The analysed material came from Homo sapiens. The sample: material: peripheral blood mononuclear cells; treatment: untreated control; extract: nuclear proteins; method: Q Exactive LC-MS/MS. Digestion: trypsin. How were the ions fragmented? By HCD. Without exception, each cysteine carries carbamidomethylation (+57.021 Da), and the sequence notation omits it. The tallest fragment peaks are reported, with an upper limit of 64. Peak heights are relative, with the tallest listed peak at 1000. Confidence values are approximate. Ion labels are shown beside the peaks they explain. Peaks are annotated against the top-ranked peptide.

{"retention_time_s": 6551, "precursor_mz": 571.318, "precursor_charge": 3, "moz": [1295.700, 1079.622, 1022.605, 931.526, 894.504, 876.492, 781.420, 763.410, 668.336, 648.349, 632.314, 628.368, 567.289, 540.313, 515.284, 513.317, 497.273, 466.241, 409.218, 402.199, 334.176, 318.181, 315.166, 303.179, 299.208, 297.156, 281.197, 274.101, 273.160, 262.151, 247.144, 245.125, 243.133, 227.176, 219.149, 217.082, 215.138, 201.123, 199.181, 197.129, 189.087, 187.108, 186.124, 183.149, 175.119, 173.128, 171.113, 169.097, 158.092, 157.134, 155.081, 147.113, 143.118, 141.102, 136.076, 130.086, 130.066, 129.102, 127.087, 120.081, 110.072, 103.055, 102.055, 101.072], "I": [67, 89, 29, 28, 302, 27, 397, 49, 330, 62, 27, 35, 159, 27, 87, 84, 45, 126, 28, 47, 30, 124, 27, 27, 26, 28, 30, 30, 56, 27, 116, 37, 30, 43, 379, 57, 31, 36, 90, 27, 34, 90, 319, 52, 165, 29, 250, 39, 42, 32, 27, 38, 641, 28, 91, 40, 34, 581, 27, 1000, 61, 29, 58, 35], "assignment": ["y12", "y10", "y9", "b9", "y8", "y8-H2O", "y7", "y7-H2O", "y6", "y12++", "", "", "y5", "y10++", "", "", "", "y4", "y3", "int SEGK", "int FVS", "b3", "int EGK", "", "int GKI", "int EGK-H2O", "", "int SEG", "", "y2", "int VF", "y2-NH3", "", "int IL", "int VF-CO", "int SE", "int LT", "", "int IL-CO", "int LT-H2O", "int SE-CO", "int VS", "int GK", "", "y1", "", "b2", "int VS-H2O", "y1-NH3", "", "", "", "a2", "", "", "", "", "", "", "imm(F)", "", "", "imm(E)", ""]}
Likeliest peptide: AVFVSEGKILTTGFSR
Estimated confidence: firm
Elemental formula: C78H126N20O23 | Calculated monoisotopic mass: 1710.9305 Da | Share of listed intensity explained: 78% | Cleavages seen: 13 of 15 | From protein: Coronin-1A (CORO1A, P31146) | Location: 226-241 | Species: Homo sapiens | Precursor neutral mass: 1710.932 Da | Stretches of unproven order: A1-V2, S5-E6